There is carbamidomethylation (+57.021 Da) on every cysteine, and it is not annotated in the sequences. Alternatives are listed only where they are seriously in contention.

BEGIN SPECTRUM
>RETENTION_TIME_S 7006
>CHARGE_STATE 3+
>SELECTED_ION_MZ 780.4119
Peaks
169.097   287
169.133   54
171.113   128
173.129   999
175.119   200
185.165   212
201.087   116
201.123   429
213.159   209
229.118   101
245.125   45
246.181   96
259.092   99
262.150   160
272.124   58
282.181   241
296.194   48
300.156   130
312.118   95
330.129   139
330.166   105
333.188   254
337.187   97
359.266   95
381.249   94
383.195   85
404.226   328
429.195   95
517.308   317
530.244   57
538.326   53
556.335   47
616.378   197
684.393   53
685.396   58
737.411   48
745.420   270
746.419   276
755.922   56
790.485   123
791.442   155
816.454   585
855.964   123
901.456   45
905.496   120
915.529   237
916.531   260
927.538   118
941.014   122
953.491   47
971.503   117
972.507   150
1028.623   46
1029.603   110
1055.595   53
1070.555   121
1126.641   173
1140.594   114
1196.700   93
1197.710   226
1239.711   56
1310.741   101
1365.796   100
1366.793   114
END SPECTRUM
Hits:
* TVEEAVEAAEALAQHGFGAVLVK: confident
Calculated monoisotopic mass: 2338.2169 Da | Mass error: -1.3 ppm | Intensity explained: 35% | Bonds covered: 15 of 22 | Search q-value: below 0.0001 | Observed mass: 2338.214 Da
Marked peaks: a2 = 173.129, b2 = 201.123, y11 = 1126.641, y16^2 = 791.442, internal EEA = 330.129, internal EAV = 300.156, y17^2 = 855.964, y8 = 790.485, y19^2 = 941.014, y18^2 = 905.496, y9 = 927.538, b3 = 330.166, y13 = 1310.741, y2 = 246.181, y3 = 359.266, internal VEEA = 429.195, internal EEA-H2O = 312.118, internal EAA = 272.124, b5 = 530.244, y12 = 1239.711, y15^2 = 755.922, y10 = 1055.595
Apparently also in the isolation window: VLETLGASEAPAPALVAEVLAASR (3+), giving y1 = 175.119, b2 = 213.159, y2 = 262.150, y3 = 333.188, y4 = 404.226, y5 = 517.308, b5 = 556.335, y6 = 616.378, b7 = 684.393, y7 = 745.420, y8 = 816.454, y9 = 915.529, b10 = 971.503, y12 = 1196.700

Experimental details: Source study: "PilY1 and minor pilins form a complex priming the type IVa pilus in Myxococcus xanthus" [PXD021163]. Origin (species): Myxococcus xanthus DK 1622. Experimental condition: strain: DK1622 derivative. Protease for the digest: trypsin. The data come from Q Exactive.